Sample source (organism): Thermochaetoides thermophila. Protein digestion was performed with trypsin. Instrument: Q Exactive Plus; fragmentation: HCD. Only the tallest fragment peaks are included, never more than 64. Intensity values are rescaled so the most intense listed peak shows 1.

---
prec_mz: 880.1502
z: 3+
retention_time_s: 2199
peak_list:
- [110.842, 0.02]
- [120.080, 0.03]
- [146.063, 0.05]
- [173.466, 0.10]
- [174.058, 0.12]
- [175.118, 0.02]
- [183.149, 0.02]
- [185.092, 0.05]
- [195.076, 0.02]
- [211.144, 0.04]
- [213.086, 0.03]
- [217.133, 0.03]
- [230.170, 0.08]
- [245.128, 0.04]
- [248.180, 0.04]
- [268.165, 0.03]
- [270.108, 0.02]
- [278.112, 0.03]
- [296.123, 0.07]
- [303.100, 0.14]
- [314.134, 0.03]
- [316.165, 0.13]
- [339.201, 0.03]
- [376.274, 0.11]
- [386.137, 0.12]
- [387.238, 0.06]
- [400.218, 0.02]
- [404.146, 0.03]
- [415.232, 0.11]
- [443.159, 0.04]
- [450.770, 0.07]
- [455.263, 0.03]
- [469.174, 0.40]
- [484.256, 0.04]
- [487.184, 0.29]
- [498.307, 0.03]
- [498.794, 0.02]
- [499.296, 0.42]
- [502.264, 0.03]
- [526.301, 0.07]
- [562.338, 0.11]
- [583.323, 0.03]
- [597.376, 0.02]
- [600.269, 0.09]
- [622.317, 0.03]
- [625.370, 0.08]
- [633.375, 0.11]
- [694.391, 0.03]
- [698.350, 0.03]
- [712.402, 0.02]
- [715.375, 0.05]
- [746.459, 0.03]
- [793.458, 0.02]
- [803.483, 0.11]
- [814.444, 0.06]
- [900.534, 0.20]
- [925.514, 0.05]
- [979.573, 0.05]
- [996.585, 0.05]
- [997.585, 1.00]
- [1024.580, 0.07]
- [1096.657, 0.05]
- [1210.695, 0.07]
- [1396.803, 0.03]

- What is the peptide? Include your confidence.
  [Acetyl]-METTLPLPFAVSVNVPPGLAGEK[TMT6plex]
ID confidence: secure, 99%

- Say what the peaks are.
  {"997.585": "y8", "499.296": "y8++", "487.184": "b4-H2O", "900.534": "y7", "303.100": "b2", "316.165": "int PFA", "174.058": "b1", "386.137": "b3-H2O", "633.375": "y4", "415.232": "int PFAV", "803.483": "y6", "376.274": "y1", "562.338": "y3", "600.269": "b5-H2O", "625.370": "int PLPFAV", "230.170": "whole tag", "1210.695": "y10", "526.301": "int PLPFA", "450.770": "y7++", "1096.657": "y9", "979.573": "y8-H2O", "146.063": "a1", "245.128": "int PF", "211.144": "int LP", "1396.803": "y12", "404.146": "b3", "502.264": "int PFAVS", "455.263": "int PLPF", "217.133": "int PF-CO", "746.459": "y5", "339.201": "int PGLA", "120.080": "Imm-F", "268.165": "int PGL", "183.149": "int LP-CO", "400.218": "int VSVN"}